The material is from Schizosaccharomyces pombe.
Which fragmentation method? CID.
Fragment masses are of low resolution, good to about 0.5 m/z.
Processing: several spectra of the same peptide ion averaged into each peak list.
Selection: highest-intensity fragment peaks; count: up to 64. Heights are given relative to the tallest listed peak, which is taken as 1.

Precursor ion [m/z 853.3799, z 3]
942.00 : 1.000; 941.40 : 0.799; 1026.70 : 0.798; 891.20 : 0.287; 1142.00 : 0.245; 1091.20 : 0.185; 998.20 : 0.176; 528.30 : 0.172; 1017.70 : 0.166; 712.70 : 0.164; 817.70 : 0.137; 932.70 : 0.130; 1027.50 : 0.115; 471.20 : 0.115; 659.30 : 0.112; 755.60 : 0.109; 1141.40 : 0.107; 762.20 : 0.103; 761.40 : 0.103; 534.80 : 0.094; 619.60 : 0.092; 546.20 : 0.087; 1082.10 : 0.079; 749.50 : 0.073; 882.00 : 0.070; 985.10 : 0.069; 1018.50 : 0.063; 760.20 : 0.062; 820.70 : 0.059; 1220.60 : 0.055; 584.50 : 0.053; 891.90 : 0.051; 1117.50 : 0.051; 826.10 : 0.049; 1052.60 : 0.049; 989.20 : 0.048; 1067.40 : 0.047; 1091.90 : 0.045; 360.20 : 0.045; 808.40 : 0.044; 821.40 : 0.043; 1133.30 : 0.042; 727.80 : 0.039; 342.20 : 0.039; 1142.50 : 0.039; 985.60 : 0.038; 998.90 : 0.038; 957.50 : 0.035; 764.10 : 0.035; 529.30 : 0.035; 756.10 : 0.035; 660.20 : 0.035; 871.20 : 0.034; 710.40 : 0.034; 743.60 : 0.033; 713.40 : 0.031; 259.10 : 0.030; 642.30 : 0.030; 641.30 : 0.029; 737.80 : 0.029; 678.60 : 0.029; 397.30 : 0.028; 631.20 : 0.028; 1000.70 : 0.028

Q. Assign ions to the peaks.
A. 397.30 (y4), 1067.40 (y10), 619.60 (y12^2 +AV), 712.70 (y13^2 +W), 762.20 (y14^2 +V), 891.20 (y16^2 +EE), 941.40 (y17^2 +T), 998.20 (y18^2 +L), 1026.70 (y19^2 +G), 1091.20 (y20^2 +E), 1142.00 (y21^2 +T), 957.50 (b17^2), 821.40 (y8-H2O), 1017.70 (y19-H2O^2), 259.10 (b2-H2O), 360.20 (b3-H2O), 546.20 (b5-H2O), 659.30 (b6-H2O), 1117.50 (b10-H2O), 817.70 (y15-H2O^2 or y15-NH3^2), 660.20 (b6-H2O iso1)

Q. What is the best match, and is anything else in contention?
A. EFTEGLTEEVWAVNNGHM[+15.9949]TPSGH [near certain, 99%]

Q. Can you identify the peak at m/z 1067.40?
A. m/z 1067.40 represents y10, namely the last 10 residues (NNGHMTPSGH), charge 1+.

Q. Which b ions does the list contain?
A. b17.

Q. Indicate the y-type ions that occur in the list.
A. y4, y10, y12, y13, y14, y16, y17, y18, y19, y20 and y21.